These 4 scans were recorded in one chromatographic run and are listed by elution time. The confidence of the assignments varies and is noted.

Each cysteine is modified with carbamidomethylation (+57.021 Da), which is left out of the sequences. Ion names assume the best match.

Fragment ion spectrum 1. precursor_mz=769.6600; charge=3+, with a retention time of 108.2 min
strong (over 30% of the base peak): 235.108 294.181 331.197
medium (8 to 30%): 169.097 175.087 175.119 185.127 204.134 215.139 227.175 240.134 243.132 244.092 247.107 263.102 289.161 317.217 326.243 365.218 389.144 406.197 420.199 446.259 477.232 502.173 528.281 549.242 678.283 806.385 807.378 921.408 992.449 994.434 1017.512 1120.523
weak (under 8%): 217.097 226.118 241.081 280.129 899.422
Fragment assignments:
| m/z | ion |
|---|---|
| 235.108 | a2 |
| 992.449 | y8 |
| 806.385 | y6 |
| 678.283 | y5 |
| 175.119 | y1 |
| 921.408 | y7 |
| 263.102 | b2 |
| 549.242 | y4 |
| 1120.523 | y9 |
| 502.173 | int. NEEE |
| 289.161 | y2 |
| 420.199 | y3 |
Sequence: DFQYNEEEMKADKEEMNR via the M+1 peak (leaning); alternatively DFQYN[Deamidated]EEEMKADKEEMNR (doubtful)
Neutral mass: 2305.958 Da (M+1 peak)

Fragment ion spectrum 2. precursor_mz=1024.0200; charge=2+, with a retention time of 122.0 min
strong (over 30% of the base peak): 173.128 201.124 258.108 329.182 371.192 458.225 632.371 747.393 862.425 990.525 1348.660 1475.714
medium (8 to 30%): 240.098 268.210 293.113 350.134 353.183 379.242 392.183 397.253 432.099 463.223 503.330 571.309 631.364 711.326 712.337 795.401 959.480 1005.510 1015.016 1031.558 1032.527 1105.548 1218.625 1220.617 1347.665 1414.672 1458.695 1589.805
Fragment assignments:
| m/z | ion |
|---|---|
| 458.225 | b4 |
| 258.108 | int. QE |
| 747.393 | y6 |
| 990.525 | y8 |
| 329.182 | b3 |
| 173.128 | a2 |
| 632.371 | y5 |
| 371.192 | int. IQE |
| 862.425 | y7 |
| 201.124 | b2 |
| 1475.714 | y12 |
| 1348.660 | y11 isotope |
| 503.330 | y4 |
| 1458.695 | y12-NH3 |
| 1105.548 | y9 |
| 1347.665 | y11 |
| 1218.625 | y10 |
| 571.309 | b5 |
| 1015.016 | precursor-NH3++ |
| 240.098 | int. QE-H2O |
| 353.183 | int. IQE-H2O |
| 1414.672 | b12 |
Sequence: SIQEIQELDKDDESLRK via the M+1 peak (fairly confident); alternatively SIQEIQ[Deamidated]ELDKDDESLRK (doubtful)
Deamidation and a 13C precursor both add about 1 Da.
Theoretical neutral mass: 2045.0277 Da
Bonds covered: 12 of 16
Neutral mass: 2046.025 Da (M+1 peak)
Order not shown by the fragments: S1-I2, S14-K17

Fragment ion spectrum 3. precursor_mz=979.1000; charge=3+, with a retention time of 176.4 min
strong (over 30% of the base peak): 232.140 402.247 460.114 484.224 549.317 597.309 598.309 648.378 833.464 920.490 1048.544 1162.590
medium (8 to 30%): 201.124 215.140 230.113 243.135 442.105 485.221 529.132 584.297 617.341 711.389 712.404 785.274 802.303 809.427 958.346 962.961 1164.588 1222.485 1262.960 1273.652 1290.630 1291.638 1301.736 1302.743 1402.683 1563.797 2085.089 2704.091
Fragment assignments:
| m/z | ion |
|---|---|
| 920.490 | y9 |
| 549.317 | y5 |
| 833.464 | y8 |
| 402.247 | y4 |
| 232.140 | y2 |
| 1162.590 | y11 |
| 648.378 | y6 |
| 1048.544 | y10 |
| 230.113 | int. TQ |
| 1291.638 | y13 isotope |
| 2704.091 | b25 |
| 1290.630 | y13 |
| 201.124 | int. SL |
| 1273.652 | y13-NH3 |
Sequence: [Acetyl]-CDNSSMSLQMGYTQGANQSGQVFGLGR (fairly confident)
Theoretical neutral mass: 2934.2695 Da
Bonds covered: 9 of 26
Neutral mass: 2934.278 Da
Order not shown by the fragments: C1-Q14, G15-A16, G20-Q21, G24-L25, G26-R27

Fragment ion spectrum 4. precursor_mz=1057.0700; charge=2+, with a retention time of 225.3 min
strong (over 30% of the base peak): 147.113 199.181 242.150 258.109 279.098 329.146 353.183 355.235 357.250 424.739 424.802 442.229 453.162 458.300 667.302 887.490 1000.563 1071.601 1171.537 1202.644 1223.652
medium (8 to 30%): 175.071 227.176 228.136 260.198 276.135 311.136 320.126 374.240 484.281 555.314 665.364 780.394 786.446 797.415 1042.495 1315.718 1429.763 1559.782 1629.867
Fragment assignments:
| m/z | ion |
|---|---|
| 357.250 | y3 |
| 1202.644 | y11 |
| 242.150 | int. LQ |
| 1071.601 | y10 |
| 887.490 | y8 |
| 458.300 | y4 |
| 258.109 | int. QE |
| 329.146 | int. QEA |
| 199.181 | a2 |
| 1000.563 | y9 |
| 355.235 | b3 |
| 147.113 | y1 |
| 442.229 | int. LQEA |
| 555.314 | b5 |
| 665.364 | b6-H2O |
| 260.198 | y2 |
| 786.446 | y7 |
| 1429.763 | y13 |
| 311.136 | int. QEA-H2O |
| 780.394 | b7-NH3 |
| 1315.718 | y12 |
| 227.176 | b2 |
| 797.415 | b7 |
| 228.136 | int. NL |
| 484.281 | b4 |
Sequence: ILQEAQNLMALTNVDTPLK via the M+1 peak (fairly confident)
Theoretical neutral mass: 2111.1296 Da
Bonds covered: 15 of 18
Neutral mass: 2112.125 Da (M+1 peak)
Order not shown by the fragments: N13-D15

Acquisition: The sample was prepared from Homo sapiens. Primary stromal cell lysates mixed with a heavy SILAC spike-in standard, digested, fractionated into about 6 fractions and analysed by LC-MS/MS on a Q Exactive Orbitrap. The sample: material: eutopic endometrial stromal cells; method: SILAC spike-in standard, Q Exactive LC-MS/MS. The proteins underwent trypsin digestion. Acquired with HCD fragmentation.